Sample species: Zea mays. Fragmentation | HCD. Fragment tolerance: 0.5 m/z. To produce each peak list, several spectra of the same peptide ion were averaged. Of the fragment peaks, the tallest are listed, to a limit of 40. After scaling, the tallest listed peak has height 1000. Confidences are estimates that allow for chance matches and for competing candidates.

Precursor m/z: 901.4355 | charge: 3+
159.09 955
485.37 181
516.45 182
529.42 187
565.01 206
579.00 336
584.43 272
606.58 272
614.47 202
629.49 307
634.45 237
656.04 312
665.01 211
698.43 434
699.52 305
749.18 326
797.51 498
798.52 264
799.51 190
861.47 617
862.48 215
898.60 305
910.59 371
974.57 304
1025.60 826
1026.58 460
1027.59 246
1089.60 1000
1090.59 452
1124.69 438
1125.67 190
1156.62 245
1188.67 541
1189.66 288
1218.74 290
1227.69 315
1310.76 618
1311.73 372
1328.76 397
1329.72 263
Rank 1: VPYRIPGDEEATWVDLYNVM[+15.9949]YR
Estimated confidence: 99%
Intensity explained: 66%
Bonds covered: 13 of 21
Organism: Zea mays
Residues whose order the peaks leave open: V1-R4, P6-D8, M20-R22
Peaks accounted for:
- 485.37: y3
- 584.43: y4
- 698.43: y5
- 861.47: y6
- 974.57: y7
- 1089.60: y8
- 1188.67: y9
- 516.45: b4
- 629.49: b5
- 898.60: b8
- 1156.62: b10
- 579.00: b10++
- 1227.69: b11
- 614.47: b11++
- 1328.76: b12
- 665.01: b12++
- 1310.76: b12-H2O
- 656.04: b12-H2O++
- 749.18: b13-H2O++
- 159.09: imm W
- 862.48: y6 iso1
- 1090.59: y8 iso1
- 1189.66: y9 iso1
- 1311.73: b12-H2O iso1
- 1329.72: b12 iso1